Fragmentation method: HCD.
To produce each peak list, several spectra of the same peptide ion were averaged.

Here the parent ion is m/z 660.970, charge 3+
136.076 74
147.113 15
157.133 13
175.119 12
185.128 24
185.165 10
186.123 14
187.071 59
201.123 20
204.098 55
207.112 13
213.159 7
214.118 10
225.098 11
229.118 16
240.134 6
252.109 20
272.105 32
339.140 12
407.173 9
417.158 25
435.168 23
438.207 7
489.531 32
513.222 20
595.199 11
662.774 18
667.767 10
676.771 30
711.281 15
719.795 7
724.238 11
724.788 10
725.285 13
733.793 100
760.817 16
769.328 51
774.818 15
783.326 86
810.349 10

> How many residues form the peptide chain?
It has 16 residues.

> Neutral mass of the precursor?
1979.888 Da, the result of (m/z minus 1.00728) times 3.

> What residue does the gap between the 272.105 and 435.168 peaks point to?
The peaks are 163.063 apart, matching tyrosine (Y) with residue mass 163.063.

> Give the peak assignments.
immonium Y (136.076); internal LA-28 (157.133); internal LA (185.128); internal VL-28 (185.165); internal NV-28 (186.123); y2-17 (187.071); y2 (204.098); internal VL (213.159); internal NV (214.118); internal SH (225.098); internal HN (252.109); b2 (272.105); internal SHN (339.140); a3 (407.173); b3-18 (417.158); b3 (435.168); internal SHNV (438.207); b4 (595.199); b10-18^2 (667.767); b10^2 (676.771); b5 (724.238); b11-18^2 (724.788); b11-17^2 (725.285); b11^2 (733.793); b12-17^2 (774.818); b12^2 (783.326)

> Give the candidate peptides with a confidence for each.
C(+39.99)KYC(+57.02)EKEFSHNVVLAN
Probability: 0.99